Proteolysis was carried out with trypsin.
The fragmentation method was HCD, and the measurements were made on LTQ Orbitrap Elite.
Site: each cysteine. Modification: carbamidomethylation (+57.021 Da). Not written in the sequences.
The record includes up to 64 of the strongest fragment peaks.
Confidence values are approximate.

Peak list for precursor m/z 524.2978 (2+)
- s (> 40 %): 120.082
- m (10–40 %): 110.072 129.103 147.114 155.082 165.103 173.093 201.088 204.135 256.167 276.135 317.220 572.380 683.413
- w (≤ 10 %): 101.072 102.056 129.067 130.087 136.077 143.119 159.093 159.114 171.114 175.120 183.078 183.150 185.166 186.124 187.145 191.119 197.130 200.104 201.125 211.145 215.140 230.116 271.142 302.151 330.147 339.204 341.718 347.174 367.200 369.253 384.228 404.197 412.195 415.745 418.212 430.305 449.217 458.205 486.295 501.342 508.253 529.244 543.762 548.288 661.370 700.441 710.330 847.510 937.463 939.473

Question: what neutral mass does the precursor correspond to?
1046.581 Da, found by subtracting 1.00728 from the m/z and multiplying the difference by 2.

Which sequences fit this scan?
{"EAFQAALLGK": "99%"}

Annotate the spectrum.
* 147.114 = y1+
* 204.135 = y2+
* 317.220 = y3+
* 430.305 = y4+
* 501.342 = y5+
* 572.380 = y6+
* 700.441 = y7+
* 847.510 = y8+
* 201.088 = b2+
* 129.103 = y1-H2O+
* 130.087 = y1-NH3+
* 186.124 = y2-H2O+
* 683.413 = y7-NH3+
* 415.745 = y8-NH3++
* 183.078 = b2-H2O+
* 330.147 = b3-H2O+
* 458.205 = b4-H2O+
* 529.244 = b5-H2O+
* 102.056 = a1+
* 173.093 = a2+
* 143.119 = int. LG-CO
* 171.114 = int. LG
* 200.104 = int. QA
* 256.167 = int. AAL
* 271.142 = int. QAA
* 276.135 = int. FQ
* 347.174 = int. AFQ
* 369.253 = int. AALL
* 384.228 = int. QAAL
* 418.212 = int. AFQA
* 101.072 = Q immonium
* 120.082 = F immonium

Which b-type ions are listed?
b2.

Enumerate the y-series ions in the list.
y1, y2, y3, y4, y5, y6, y7 and y8.